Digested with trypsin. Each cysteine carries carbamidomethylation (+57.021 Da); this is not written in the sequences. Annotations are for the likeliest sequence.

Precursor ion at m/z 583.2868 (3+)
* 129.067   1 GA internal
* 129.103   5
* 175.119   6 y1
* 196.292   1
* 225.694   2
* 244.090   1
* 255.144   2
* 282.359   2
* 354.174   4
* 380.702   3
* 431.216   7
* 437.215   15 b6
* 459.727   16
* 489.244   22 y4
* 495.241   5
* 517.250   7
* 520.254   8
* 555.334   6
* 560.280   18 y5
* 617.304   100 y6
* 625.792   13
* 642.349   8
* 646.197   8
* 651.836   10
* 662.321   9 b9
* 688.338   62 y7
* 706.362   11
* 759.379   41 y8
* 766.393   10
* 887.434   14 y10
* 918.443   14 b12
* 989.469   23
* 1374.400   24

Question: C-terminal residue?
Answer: Residue: arginine (R).

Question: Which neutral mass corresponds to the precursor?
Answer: (m/z − 1.00728) × 3 = 1746.839 Da.

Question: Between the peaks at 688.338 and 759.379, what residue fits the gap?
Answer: Between the peaks lies a gap of 71.041, matching alanine (A), for which the residue mass is 71.037.

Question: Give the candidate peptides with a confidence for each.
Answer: GPGGPAPGAQAGAAAGAGQER, almost certain

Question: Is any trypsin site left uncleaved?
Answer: No site was missed.

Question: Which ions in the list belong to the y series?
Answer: y1, y4, y5, y6, y7, y8 and y10.

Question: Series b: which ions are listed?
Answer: b6, b9 and b12.